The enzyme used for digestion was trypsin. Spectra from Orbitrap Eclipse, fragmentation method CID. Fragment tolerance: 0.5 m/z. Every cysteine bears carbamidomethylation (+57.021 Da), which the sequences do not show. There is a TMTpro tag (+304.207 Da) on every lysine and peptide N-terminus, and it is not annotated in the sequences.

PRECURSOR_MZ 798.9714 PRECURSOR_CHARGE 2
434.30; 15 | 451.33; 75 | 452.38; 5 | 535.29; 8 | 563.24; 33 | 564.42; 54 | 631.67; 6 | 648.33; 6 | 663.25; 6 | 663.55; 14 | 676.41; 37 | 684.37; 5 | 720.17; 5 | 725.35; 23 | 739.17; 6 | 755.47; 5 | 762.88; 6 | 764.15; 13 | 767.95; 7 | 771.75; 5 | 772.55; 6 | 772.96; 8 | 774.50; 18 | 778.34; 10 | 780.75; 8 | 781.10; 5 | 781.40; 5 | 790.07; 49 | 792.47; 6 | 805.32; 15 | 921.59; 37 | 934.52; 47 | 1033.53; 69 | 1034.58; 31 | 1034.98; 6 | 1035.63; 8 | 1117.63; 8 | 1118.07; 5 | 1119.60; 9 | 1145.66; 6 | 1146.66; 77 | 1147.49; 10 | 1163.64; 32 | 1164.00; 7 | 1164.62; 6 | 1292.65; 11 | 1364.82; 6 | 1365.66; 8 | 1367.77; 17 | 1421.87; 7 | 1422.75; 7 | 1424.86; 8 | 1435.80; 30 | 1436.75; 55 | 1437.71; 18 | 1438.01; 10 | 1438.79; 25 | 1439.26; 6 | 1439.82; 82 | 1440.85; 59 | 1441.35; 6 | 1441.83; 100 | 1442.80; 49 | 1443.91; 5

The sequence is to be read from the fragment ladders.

Precursor record: m/z 798.9714 | charge 2+ | neutral mass 1595.928 Da.

Start at 19.018 (water plus a proton) and follow the y series from the C-terminus:
y1 451.33: +432.31 = K(+304.21)
y2 564.42: +113.09 = L/I
y3 663.55: +99.13 = V
y4 792.47: +128.92 = E
y5 921.59: +129.12 = E
y7 1163.64: +242.05 = a gap that could be E + L/I, or N + Q
Whole peptide (MH+) minus the last y ion: 433.30 = E with the terminal +304.21

b ladder from the N-terminus, baseline proton = 1.007:
b1 434.30: +433.29 = E with the terminal +304.21
b2 563.24: +128.94 = E
b3 676.41: +113.17 = L/I
b4 805.32: +128.91 = E
b5 934.52: +129.20 = E
b6 1033.53: +99.01 = V
b7 1146.66: +113.13 = L/I
Last b ion to MH+ minus water: 432.26 = K(+304.21)

The matched sequence, EEIEEVLK, has a theoretical mass of 1595.927 Da. Telling L from I takes more than these masses.

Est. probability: 0.99
What each peak is: b1 (434.30) | y1 (451.33) | y1 isotope (452.38) | a2 (535.29) | b2 (563.24) | y2 (564.42) | a3 (648.33) | y3 (663.55) | b3 (676.41) | y4-H2O (774.50) | precursor-H2O^2 (790.07) | y4 (792.47) | b4 (805.32) | y5 (921.59) | b5 (934.52) | b6 (1033.53) | y7-H2O (1145.66) | b7 (1146.66) | b7 isotope (1147.49) | y7 (1163.64)